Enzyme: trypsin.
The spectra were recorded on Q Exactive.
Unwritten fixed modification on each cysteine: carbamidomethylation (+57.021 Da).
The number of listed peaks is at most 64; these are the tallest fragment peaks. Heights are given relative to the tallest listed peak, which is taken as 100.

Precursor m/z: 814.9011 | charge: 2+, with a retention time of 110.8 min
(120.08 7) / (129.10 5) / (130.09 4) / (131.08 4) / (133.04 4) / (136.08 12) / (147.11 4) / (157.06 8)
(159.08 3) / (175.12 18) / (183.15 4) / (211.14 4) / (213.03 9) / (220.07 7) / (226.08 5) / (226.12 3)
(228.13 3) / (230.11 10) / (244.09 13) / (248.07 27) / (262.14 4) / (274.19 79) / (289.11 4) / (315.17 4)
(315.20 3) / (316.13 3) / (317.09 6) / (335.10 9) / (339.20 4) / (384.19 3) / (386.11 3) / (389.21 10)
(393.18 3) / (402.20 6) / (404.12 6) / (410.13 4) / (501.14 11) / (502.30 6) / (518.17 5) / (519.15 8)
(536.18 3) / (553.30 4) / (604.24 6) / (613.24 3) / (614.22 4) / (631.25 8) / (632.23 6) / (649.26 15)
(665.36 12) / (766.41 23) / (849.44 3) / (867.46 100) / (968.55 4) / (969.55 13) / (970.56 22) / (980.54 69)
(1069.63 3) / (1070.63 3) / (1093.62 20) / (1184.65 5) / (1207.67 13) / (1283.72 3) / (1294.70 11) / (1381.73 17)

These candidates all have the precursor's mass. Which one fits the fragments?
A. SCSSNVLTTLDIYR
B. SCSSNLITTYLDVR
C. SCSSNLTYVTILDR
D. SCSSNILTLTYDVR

B, i.e. SCSSNLITTYLDVR. Ion types: b and y; matched: 8 for A, 16 for B, 10 for C and 14 for D.

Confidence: almost certain
Labelled peaks: 133.04 imm C(cam), 136.08 imm Y, 175.12 y1, 220.07 a2, 228.13 int NL, 248.07 b2, 274.19 y2, 289.11 int SSN, 315.17 int SNL, 317.09 b3-H2O, 335.10 b3, 389.21 y3, 402.20 int SSNL, 404.12 b4-H2O, 502.30 y4, 518.17 b5-H2O, 519.15 b5-NH3, 536.18 b5, 631.25 b6-H2O, 632.23 b6-NH3, 649.26 b6, 665.36 y5, 766.41 y6, 849.44 y7-H2O, 867.46 y7, 980.54 y8, 1093.62 y9, 1207.67 y10, 1294.70 y11, 1381.73 y12